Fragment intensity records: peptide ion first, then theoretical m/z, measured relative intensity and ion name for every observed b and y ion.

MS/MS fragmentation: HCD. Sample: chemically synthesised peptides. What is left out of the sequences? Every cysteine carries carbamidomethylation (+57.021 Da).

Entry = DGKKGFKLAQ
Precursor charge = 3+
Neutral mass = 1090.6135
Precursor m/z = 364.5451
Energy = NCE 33
[147.08,100.0] y1
[173.06,7.6] b2
[218.11,14.1] y2
[243.64,3.8] b5++
[301.15,6.6] b3
[381.22,31.2] b7++
[396.24,5.7] y7++
[437.76,16.9] b8++
[459.29,24.9] y4
[460.29,11.7] y8++
[473.28,21.3] b9++
[486.27,18.4] b5
[488.80,24.1] y9++
[606.36,5.0] y5
[633.34,12.2] b6
[663.38,7.3] y6
[761.43,5.0] b7
[791.48,7.0] y7

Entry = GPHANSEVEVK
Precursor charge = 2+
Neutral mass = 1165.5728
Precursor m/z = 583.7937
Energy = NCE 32
[147.11,47.6] y1
[155.08,17.7] b2
[246.18,42.1] y2
[292.14,31.2] b3
[363.18,10.4] b4
[375.22,9.3] y3
[474.29,10.9] y4
[506.76,100.0] y9++
[555.28,14.4] y10++
[690.37,5.3] y6
[693.30,12.1] b7
[792.36,17.2] b8
[804.41,24.5] y7
[875.45,47.6] y8
[921.41,42.2] b9
[1012.51,22.8] y9
[1020.47,13.5] b10

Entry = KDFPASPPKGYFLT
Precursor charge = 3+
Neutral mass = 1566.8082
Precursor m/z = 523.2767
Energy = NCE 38
[120.07,100.0] y1
[233.15,6.7] y2
[244.13,16.3] b2
[391.20,43.3] b3
[488.25,6.5] b4
[505.27,1.3] y9++
[513.27,3.4] b10++
[543.28,9.3] y4
[559.29,15.1] b5
[594.81,4.2] b11++
[646.32,39.7] b6
[743.37,6.5] b7
[825.45,5.0] y7
[840.43,2.3] b8
[922.50,3.8] y8
[968.52,2.2] b9
[1025.54,1.5] b10